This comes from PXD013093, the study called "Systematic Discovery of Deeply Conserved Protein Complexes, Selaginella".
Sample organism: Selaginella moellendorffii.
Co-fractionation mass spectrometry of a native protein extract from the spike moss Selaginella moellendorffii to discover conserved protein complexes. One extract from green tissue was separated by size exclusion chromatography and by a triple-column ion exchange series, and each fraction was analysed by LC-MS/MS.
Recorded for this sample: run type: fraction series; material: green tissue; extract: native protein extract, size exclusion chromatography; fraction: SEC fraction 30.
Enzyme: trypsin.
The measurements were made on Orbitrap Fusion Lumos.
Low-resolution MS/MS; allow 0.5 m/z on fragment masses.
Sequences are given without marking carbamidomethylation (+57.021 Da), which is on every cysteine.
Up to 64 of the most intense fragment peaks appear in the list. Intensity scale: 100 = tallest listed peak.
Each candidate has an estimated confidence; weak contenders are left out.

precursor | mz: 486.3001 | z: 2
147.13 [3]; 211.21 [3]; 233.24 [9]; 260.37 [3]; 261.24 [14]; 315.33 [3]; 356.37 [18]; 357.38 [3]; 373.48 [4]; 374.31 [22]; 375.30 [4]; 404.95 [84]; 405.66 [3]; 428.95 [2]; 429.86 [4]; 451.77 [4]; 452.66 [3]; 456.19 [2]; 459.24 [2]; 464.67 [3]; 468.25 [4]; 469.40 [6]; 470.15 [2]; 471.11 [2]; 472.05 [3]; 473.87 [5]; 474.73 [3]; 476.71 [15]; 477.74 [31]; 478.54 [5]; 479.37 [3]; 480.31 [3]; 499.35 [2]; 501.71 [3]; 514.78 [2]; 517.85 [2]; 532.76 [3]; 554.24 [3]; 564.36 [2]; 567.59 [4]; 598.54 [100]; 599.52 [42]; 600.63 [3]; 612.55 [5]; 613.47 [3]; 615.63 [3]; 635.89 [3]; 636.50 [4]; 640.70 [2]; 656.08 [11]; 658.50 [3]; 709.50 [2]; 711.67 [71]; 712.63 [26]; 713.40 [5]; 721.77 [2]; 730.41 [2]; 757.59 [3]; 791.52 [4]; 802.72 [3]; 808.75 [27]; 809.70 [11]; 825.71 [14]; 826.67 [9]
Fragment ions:
260.37  y2 +LK
373.48  y3 +I
598.54  y5 +PQ
711.67  y6 +L
808.75  y7 +P
404.95  y7 2+
261.24  b2 +YP
374.31  b3 +L
712.63  b6 +PQI
825.71  b7 +L
233.24  a2
356.37  b3-H2O or y6 2+
477.74  prec-H2O 2+
375.30  b3 M+1
809.70  y7 M+1
826.67  b7 M+1
Sequence: YPLPQILK - 0.99
PTMs: none
Theoretical neutral mass: 970.5852 Da
Explained intensity: 68%
Bonds covered: 6 of 7
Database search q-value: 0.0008
Precursor neutral mass: 970.586 Da
Stretches of unproven order: P4-Q5